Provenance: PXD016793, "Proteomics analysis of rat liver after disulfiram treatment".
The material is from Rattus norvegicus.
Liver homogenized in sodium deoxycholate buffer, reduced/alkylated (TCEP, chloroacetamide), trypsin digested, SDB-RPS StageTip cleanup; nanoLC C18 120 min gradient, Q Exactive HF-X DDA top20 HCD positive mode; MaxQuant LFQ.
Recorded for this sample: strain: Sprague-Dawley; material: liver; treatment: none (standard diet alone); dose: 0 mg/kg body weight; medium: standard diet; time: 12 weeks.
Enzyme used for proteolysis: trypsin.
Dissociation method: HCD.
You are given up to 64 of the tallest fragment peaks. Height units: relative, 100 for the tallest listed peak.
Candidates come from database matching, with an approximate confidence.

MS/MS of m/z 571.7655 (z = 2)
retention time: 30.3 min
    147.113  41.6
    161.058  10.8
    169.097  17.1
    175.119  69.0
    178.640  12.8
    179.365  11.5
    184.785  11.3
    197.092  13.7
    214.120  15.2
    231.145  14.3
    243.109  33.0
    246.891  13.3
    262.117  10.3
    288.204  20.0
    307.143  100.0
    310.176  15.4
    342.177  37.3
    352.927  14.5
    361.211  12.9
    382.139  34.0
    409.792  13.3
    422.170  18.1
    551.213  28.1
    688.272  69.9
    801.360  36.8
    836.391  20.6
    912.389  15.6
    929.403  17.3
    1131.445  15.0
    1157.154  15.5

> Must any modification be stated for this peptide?
Yes. On the peptide: carbamidomethylation on C8.

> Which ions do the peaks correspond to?
  147.113 y1 +K
  307.143 y2 +C[Carbamidomethyl]
  422.170 y3 +D
  551.213 y4 +E
  688.272 y5 +H
  801.360 y6 +I
  214.120 b2 +VN
  342.177 b3 +Q
  836.391 b7
  912.389 y7-NH3
  197.092 b2-NH3
  243.109 int NQ
  382.139 int HED

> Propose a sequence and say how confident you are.
VNQIHEDC[Carbamidomethyl]K
Estimated confidence: 0.99

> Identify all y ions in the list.
y1, y2, y3, y4, y5 and y6.

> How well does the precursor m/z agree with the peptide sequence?
Theory gives m/z 571.7666; the error is then -1.9 ppm.

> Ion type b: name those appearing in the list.
b2, b3 and b7.

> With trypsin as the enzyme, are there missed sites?
Zero.